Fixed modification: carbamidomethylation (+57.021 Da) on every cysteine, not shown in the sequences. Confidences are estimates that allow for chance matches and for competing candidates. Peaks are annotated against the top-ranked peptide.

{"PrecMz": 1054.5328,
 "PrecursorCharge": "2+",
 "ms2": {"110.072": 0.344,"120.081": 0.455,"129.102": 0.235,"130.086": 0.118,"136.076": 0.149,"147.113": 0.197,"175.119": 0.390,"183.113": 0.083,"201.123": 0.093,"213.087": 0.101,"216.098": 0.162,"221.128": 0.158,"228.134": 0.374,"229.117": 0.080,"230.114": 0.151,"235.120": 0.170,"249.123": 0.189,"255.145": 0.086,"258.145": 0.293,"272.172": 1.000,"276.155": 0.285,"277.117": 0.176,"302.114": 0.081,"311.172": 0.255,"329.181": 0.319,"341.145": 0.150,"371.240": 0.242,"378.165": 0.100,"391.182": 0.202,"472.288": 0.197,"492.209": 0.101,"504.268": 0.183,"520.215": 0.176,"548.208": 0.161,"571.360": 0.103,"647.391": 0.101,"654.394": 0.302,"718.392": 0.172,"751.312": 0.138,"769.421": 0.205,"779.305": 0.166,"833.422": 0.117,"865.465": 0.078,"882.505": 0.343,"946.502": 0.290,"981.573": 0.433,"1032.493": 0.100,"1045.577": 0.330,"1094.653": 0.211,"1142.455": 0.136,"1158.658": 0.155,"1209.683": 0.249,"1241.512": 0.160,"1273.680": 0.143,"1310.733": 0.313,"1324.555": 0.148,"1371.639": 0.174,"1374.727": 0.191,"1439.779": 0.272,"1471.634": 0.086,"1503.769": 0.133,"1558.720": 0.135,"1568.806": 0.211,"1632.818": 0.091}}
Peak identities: y_1 = 175.119 | y_2 = 272.172 | y_3 = 371.240 | y_4 = 472.288 | y_5 = 571.360 | y_6 = 718.392 | y_7 = 833.422 | y_8 = 946.502 | y_9 = 1045.577 | y_10 = 1158.658 | y_11 = 1273.680 | y_12 = 1374.727 | y_13 = 1503.769 | y_14 = 1632.818 | b_2 = 228.134 | b_3 = 329.181 | y_2-17 = 255.145 | y_6-64 = 654.394 | y_7-64 = 769.421 | y_8-64 = 882.505 | y_9-64 = 981.573 | y_10-64 = 1094.653 | y_11-64 = 1209.683 | y_12-64 = 1310.733 | y_13-64 = 1439.779 | y_14-64 = 1568.806 | b_3-18 = 311.172 | internal-TFE = 378.165 | internal-NTFE = 492.209 | imm(F) = 120.081
Sequence: INTFEETDIVLDM(+15.99)VTVPR
How sure: very strong
Close rivals: nothing close
Elemental formula: C92H150N22O32S
Precursor mass error: +0.2 ppm
Share of listed intensity explained: 59%
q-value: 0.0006
Order not shown by the fragments: I1-N2

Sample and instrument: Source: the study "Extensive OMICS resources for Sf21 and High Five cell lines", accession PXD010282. Species listed for the study: Spodoptera frugiperda and Trichoplusia ni. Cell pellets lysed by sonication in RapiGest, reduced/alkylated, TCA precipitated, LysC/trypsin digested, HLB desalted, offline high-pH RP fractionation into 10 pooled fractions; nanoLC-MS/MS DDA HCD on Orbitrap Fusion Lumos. The sample: strain: Sf21; material: cells; extract: tryptic peptides, high pH reversed-phase prefractionated; method: MaxQuant Andromeda peak list, HCD FTMS. Enzyme: trypsin. Peaks come from MaxQuant's processed lists, in which most multiply charged fragments are given as 1+.